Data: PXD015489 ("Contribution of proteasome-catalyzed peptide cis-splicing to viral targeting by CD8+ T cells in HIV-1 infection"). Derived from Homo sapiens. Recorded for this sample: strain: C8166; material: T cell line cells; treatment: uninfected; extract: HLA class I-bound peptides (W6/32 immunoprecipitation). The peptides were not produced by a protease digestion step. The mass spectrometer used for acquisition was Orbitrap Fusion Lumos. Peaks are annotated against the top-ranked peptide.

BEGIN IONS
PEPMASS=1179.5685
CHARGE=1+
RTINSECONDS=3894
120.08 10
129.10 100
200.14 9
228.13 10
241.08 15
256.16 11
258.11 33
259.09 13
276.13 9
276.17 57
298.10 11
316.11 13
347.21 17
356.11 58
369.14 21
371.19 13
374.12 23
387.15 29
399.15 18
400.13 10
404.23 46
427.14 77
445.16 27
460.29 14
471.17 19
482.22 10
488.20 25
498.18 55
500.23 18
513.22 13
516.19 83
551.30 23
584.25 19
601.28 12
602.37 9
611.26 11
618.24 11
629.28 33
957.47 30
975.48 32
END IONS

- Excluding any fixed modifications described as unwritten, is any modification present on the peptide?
  No, there is none to report.

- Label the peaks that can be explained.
  120.08: immonium F
256.16: int AAL
258.11: int DAA
259.09: b2
276.13: y2
298.10: int EDA-H2O
316.11: int EDA
347.21: int FKA
371.19: int DAAL
374.12: b3
387.15: int EDAA
404.23: y3
445.16: b4
460.29: int ALFK
488.20: a5
498.18: b5-H2O
516.19: b5
551.30: y4
601.28: a6
611.26: b6-H2O
629.28: b6
957.47: b9-H2O
975.48: b9

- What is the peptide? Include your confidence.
  * EEDAALFKAW (0.99)

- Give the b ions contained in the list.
  b2, b3, b4, b5, b6 and b9.

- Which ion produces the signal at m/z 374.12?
  m/z 374.12 = b3; the first 3 residues (EED), charge 1+.